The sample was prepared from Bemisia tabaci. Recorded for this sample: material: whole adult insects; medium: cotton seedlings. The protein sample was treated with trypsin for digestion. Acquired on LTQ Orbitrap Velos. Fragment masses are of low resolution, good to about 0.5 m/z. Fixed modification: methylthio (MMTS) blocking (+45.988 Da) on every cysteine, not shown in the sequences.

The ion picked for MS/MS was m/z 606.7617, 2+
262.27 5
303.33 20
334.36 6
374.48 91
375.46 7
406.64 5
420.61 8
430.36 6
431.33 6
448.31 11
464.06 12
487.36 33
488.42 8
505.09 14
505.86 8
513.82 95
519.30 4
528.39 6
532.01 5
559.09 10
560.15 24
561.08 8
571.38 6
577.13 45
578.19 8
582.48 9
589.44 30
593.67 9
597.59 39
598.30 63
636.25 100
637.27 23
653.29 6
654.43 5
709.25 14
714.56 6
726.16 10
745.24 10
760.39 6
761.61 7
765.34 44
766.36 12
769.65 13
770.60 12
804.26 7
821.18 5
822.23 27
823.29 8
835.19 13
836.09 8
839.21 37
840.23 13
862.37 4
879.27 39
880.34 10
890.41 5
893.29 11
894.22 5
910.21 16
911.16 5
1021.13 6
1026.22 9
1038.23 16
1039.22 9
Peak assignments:
303.33: y2
487.36: y4
636.25: y5
765.34: y6
879.27: y7
1026.22: y8
513.82: y8++
571.38: y9++
448.31: b4
577.13: b5
726.16: b6
839.21: b7
910.21: b8
1038.23: b9
862.37: y7-NH3
559.09: b5-H2O
560.15: b5-NH3
709.25: b6-NH3
821.18: b7-H2O
822.23: b7-NH3
893.29: b8-NH3
597.59: precursor-H2O++
488.42: y4 isotope
561.08: b5-NH3 isotope
578.19: b5 isotope
637.27: y5 isotope
766.36: y6 isotope
823.29: b7-NH3 isotope
840.23: b7 isotope
880.34: y7 isotope
894.22: b8-NH3 isotope
911.16: b8 isotope
1039.22: b9 isotope
Ranked matches:
#1 ADFNECIAQR, 0.99
Modifications: only the fixed ones | Elemental formula: C49H77N15O17S2 | Monoisotopic mass: 1211.5063 Da | Error: +2.1 ppm | Intensity explained: 65% | Backbone bonds with an ion: 9 of 9 | Protein: NADH dehydrogenase [ubiquinone] iron-sulfur protein 5 (BEMITA_LOCUS10996, A0A9P0F521) | Precursor neutral mass: 1211.509 Da | Residues whose order the peaks leave open: none